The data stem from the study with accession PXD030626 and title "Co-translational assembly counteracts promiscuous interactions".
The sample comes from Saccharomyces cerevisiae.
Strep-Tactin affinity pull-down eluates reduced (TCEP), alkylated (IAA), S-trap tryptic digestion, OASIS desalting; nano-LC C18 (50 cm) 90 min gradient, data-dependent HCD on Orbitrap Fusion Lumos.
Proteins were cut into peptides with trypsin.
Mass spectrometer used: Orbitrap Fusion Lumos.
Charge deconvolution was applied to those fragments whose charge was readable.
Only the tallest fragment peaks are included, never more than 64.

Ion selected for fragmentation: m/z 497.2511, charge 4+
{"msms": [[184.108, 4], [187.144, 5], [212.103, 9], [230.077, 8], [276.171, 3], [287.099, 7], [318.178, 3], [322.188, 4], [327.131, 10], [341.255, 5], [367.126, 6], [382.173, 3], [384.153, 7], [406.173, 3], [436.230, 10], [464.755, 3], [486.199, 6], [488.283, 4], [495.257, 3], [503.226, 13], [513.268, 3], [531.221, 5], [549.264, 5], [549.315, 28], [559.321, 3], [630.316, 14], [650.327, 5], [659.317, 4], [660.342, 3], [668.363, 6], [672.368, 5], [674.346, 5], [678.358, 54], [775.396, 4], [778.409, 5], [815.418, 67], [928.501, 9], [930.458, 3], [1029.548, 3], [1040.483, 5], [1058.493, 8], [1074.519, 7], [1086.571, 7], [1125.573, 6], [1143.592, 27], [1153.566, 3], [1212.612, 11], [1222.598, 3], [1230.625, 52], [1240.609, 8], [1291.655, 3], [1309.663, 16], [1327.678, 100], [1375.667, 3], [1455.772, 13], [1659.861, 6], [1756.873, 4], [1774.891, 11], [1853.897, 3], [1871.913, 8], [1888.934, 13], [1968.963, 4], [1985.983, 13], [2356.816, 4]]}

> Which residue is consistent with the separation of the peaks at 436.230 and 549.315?
The peaks are 113.085 apart, matching leucine or isoleucine (L/I) with residue mass 113.084.

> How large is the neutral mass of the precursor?
(m/z − 1.00728) × 4 = 1984.975 Da.

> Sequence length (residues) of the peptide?
18 amino acid residues.

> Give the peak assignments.
184.108: a(2), 212.103: b(2), 230.077: internal-ND, 276.171: internal-FK, 287.099: internal-NDG, 322.188: y(2), 327.131: b(3), 367.126: b(4)-17, 384.153: b(4), 436.230: y(3), 464.755: y(7)(2+), 503.226: a(5), 513.268: internal-PSGGTL, 531.221: b(5), 549.315: y(4), 630.316: y(17)(3+), 659.317: b(6), 660.342: y(5)-18, 678.358: y(5), 815.418: y(6), 928.501: y(7), 1029.548: y(8), 1040.483: b(11)-18, 1058.493: b(11), 1086.571: y(9), 1125.573: y(10)-18, 1143.592: y(10), 1153.566: b(12)-18, 1212.612: y(11)-18, 1230.625: y(11), 1309.663: y(12)-18, 1327.678: y(12), 1455.772: y(13), 1659.861: y(15), 1756.873: y(16)-18, 1774.891: y(16), 1871.913: y(17)-17, 1888.934: y(17), 1985.983: p

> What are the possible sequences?
PNDGFKPSGGTLHELNFR
Assignment confidence: 99%

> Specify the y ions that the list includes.
y2, y3, y4, y5, y6, y7, y8, y9, y10, y11, y12, y13, y15, y16 and y17.

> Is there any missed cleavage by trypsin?
No missed cleavages.